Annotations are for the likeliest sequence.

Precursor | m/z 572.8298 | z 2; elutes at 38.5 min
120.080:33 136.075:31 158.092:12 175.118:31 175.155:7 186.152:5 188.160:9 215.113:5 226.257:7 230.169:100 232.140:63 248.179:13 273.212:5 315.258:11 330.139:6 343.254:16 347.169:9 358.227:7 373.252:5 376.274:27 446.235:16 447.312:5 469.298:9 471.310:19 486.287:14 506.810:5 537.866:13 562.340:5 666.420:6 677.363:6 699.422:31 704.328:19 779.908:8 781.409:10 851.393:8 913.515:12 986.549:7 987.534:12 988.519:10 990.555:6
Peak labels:
175.118: y1 +R
232.140: y2 +G
347.169: y3 +D
446.235: y4 +V
343.254: b1 +[TMT6plex]-L
471.310: b2 +Q
699.422: b4 +ID
913.515: b6 +VD
158.092: y1-NH3
215.113: y2-NH3
330.139: y3-NH3
315.258: a1
230.169: tag ion
Hits:
#1 [TMT6plex]-LQIDVDGR	99%
PTMs: a TMT 6/10/11-plex tag on the N-terminus
Error: -0.0 ppm
Bond coverage: 6 of 7
Protein: RNA cytosine C(5)-methyltransferase NSUN2 (NSUN2, Q08J23)
Position in protein: 249-256
Residues whose order the peaks leave open: I3-D4

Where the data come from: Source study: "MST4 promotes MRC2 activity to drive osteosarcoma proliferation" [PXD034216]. Biological source: Homo sapiens. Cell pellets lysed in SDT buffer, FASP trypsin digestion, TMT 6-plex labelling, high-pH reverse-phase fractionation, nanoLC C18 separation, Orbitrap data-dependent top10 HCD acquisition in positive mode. Digestion enzyme: trypsin. The peptide ions were fragmented by HCD; the mass spectrometer was Orbitrap Fusion.